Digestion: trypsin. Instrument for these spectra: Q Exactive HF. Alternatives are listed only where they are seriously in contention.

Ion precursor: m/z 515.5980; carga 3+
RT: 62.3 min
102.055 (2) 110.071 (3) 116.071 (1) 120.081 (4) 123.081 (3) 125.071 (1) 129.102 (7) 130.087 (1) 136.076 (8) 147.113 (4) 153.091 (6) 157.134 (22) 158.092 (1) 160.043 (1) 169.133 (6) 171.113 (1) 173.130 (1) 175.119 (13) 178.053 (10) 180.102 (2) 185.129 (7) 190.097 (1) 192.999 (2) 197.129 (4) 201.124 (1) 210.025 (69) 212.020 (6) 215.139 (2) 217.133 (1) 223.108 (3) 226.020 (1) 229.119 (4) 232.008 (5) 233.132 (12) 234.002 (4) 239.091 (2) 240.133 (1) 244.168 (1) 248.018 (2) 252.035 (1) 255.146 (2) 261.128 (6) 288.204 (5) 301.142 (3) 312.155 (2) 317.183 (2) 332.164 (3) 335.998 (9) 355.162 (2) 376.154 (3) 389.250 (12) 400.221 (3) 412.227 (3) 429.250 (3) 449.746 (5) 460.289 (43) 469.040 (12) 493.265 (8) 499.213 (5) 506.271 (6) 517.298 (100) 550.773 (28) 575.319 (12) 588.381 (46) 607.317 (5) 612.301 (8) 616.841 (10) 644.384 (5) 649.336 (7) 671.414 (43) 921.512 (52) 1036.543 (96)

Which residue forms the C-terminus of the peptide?
The residue is arginine (R).

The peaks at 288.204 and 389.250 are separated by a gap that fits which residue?
gap=101.046; residue=threonine (T); residue mass=101.048

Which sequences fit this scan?
ALM[Oxidation]IDSYM[Oxidation]KATLR
Confidence: near certain, 99%

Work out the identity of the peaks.
immonium Y at 136.076, a2 at 157.134, y1-NH3 at 158.092, y1 at 175.119, b2 at 185.129, y2 at 288.204, b3 at 332.164, internal-M[Oxidation]ID at 376.154, y3 at 389.250, y7(2+) at 449.746, y4 at 460.289, y8(2+) at 493.265, y9(2+) at 550.773, y10-CH4SO(2+) at 575.319, y5 at 588.381, y10(2+) at 607.317, y8-CH4SO at 921.512, y9-CH4SO at 1036.543

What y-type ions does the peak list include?
y1, y2, y3, y4, y5, y7, y8, y9 and y10.

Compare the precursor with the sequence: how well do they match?
Using the theoretical m/z of 515.5986, one obtains an error of -1.1 ppm.

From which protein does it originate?
Glycoside hydrolase (CHLRE_03g171050v5, A0A2K3DX29), residues 371 to 383.